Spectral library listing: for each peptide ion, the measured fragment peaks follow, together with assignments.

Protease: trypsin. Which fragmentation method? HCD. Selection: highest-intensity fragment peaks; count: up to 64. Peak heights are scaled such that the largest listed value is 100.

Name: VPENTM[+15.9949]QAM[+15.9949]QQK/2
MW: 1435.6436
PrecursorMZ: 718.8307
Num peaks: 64
129.102 31 y1-H2O
130.086 11 y1-NH3
131.118 12
147.113 24 y1
169.133 15 a2
197.129 14 b2
199.108 10
200.103 24
201.124 7
225.123 8
227.103 18
242.150 76
258.145 12 y2-NH3
275.172 6 y2
278.153 26
311.135 7
313.187 39
326.172 6 b3
328.162 12
330.214 24
331.143 11
341.144 9 internal-PEN
356.158 8
388.201 19
389.186 24
406.212 32
413.252 8
424.226 6
441.246 52
442.260 7
444.229 8
460.223 7
477.249 100
479.262 6
496.288 19
550.265 8 y4
555.261 7
572.287 25
588.285 9
605.305 22
616.277 7
621.302 9 y5
628.785 11
637.295 40 y11-CH4SO^2+
660.301 6
660.795 18
669.295 44 y11^2+
683.354 9
686.831 23 precursor-CH4SO^2+
700.367 10
701.359 22
709.819 7 precursor-H2O^2+
749.359 8 y6
832.396 8 y7-CH4SO
896.395 7 y7
933.443 8 y8-CH4SO
997.448 6 y8
1047.489 12 y9-CH4SO
1111.489 11 y9
1159.512 6
1160.510 9
1176.535 12 y10-CH4SO
1240.530 8 y10
1289.549 6
Estimated probability: 0.99